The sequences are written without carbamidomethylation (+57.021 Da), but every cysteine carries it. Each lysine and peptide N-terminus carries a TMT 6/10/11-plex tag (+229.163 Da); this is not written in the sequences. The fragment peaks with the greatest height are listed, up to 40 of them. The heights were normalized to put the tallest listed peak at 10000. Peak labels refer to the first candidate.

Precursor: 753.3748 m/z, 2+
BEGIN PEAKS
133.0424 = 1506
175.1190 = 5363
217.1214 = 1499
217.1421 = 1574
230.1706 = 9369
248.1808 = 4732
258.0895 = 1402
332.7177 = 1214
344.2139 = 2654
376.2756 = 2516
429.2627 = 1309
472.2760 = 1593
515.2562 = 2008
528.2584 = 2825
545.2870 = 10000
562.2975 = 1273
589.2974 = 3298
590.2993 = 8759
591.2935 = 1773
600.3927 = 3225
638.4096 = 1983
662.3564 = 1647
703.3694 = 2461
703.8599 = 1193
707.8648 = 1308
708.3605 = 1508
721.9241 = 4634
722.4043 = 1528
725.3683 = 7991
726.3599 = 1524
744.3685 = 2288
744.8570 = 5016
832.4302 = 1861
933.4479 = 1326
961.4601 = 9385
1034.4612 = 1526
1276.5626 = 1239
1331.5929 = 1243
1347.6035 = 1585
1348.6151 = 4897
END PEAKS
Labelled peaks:
y1 +R	175.1190
y4 +PCL	545.2870
b1 +N	344.2139
b2 +Q	472.2760
b5 +SCL	832.4302
b6 +E	961.4601
y4-NH3	528.2584
precursor-H2O++	744.3685
precursor-NH3++	744.8570
imm C(cam)	133.0424
tag ion	230.1706
First choice: NQSCLEPCLR
Match confidence: 99%
Elemental formula: C58[13C]4H105N18[15N]O20S2; Intensity explained: 42%; Bonds covered: 5 of 9; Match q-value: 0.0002

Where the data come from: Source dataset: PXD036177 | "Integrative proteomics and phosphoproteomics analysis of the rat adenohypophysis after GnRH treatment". The sample was prepared from Rattus norvegicus. Sample details: material: adenohypophysis; multiplexed conditions: negative control and GnRH (gonadorelin) treated. Cleavage enzyme: trypsin. Data were collected with HCD fragmentation on Q Exactive HF.